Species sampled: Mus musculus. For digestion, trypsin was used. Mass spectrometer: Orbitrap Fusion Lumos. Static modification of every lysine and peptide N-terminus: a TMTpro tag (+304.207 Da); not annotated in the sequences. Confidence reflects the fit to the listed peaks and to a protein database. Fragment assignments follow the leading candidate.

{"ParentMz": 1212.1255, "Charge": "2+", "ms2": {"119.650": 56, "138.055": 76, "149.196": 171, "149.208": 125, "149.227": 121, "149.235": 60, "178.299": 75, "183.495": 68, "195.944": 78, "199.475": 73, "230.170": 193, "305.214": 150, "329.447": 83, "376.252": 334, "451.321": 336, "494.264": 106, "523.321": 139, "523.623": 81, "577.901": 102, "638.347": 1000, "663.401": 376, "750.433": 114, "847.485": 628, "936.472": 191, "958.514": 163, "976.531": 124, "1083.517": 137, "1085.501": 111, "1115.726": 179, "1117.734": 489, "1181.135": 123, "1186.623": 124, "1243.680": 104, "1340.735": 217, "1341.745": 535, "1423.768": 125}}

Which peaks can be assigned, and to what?
  451.321 y1
  663.401 y3
  750.433 y4
  847.485 y5
  976.531 y6
  1243.680 y9
  1340.735 y10
  376.252 b1
  523.321 b2
  638.347 b3
  936.472 b6
  1083.517 b7
  958.514 y6-H2O
  1423.768 y11-CH4SO
  494.264 int(PPGIE)
  305.214 tag ion

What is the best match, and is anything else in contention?
1. AFDPSNM[Oxidation]PPGIEPSPDK | 98%

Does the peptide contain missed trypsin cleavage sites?
No missed cleavages.

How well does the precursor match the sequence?
The calculated value is m/z 1212.1241, and the resulting error is +1.2 ppm.

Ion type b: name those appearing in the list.
b1, b2, b3, b6 and b7.